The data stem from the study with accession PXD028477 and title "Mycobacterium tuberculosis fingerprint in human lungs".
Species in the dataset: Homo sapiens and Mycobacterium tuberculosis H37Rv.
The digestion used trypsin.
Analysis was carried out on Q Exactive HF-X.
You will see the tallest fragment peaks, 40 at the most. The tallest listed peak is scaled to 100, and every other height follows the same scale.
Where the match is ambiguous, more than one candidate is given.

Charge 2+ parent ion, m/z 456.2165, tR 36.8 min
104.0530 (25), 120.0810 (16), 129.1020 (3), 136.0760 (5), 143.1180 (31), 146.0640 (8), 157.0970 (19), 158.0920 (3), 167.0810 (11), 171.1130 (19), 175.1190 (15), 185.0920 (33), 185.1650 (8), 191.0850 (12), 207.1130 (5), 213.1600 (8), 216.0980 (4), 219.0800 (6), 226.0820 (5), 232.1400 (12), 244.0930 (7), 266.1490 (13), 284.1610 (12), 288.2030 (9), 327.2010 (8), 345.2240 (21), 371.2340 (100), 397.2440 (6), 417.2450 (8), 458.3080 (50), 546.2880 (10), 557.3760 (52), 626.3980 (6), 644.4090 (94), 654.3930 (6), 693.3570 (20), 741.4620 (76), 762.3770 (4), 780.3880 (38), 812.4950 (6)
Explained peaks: {"175.12": "y1 +R", "288.20": "y2 +L", "417.25": "y3 +E", "546.29": "y4 +E", "693.36": "y5 +F", "780.39": "y6 +S", "219.08": "b2 +MS", "158.09": "y1-NH3", "762.38": "y6-H2O", "191.09": "a2", "104.05": "immonium M", "120.08": "immonium F"}
Likeliest peptide: MSFEELR (prob. 99%)
Molecular formula: C39H62N10O13S | Share of listed intensity explained: 21% | Backbone bonds with an ion: 6 of 6 | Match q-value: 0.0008 | Organism: Mycobacterium tuberculosis | Order taken from the database: none
Further peaks fit a co-eluting peptide: VAPSVLLGR/2 at m/z 456.29, with b2 171.11, y2 232.14, y3 345.22, y4 458.31, y5 557.38, y6 644.41, y7 741.46, y8 812.50